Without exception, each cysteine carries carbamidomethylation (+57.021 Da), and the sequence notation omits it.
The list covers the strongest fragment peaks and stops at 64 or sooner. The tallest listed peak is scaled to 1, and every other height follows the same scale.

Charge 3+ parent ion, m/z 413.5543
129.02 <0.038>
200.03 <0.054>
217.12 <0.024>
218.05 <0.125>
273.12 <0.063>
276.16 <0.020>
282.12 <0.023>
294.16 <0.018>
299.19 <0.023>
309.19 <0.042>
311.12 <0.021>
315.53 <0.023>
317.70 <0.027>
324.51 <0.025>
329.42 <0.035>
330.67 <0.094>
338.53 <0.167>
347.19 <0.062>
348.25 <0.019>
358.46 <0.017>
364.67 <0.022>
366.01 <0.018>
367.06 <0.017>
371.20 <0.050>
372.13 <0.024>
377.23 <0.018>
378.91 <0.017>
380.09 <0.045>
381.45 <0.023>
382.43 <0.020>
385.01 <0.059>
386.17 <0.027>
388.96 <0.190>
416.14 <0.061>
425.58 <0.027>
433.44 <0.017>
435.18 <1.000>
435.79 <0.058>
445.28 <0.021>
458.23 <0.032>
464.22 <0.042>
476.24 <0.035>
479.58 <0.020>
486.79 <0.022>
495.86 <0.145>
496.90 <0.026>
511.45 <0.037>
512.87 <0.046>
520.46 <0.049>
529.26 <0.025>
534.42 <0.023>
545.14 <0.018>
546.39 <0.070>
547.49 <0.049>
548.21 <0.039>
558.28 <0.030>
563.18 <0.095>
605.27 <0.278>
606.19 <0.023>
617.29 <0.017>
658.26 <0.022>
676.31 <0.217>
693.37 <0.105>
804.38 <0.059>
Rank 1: KFISEAQPYR (0.99)
Chemical formula: C57H87N15O16; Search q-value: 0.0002; Measured neutral mass: 1237.641 Da; Order not fixed by the main ion series: K1-F2, I3-S4, P8-R10
Fragment matches: {"435.18": "y3", "605.27": "b5", "676.31": "b6", "338.53": "b6^2", "218.05": "y3^2", "563.18": "y4", "804.38": "b7", "371.20": "b3-18", "476.24": "b4", "458.23": "b4-18", "317.70": "y5^2", "606.19": "b5 M+1", "658.26": "b6-18", "276.16": "b2"}

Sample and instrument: Species listed for the study: Mus musculus and Rattus norvegicus. Experimental condition: material: brain membrane fraction; treatment: affinity purification with anti-NRX1-3; method: Orbitrap Elite, CID top10. Digested with trypsin. MS2 fragmentation method: CID. Fragments were measured at unit resolution, so match them within 0.5 m/z.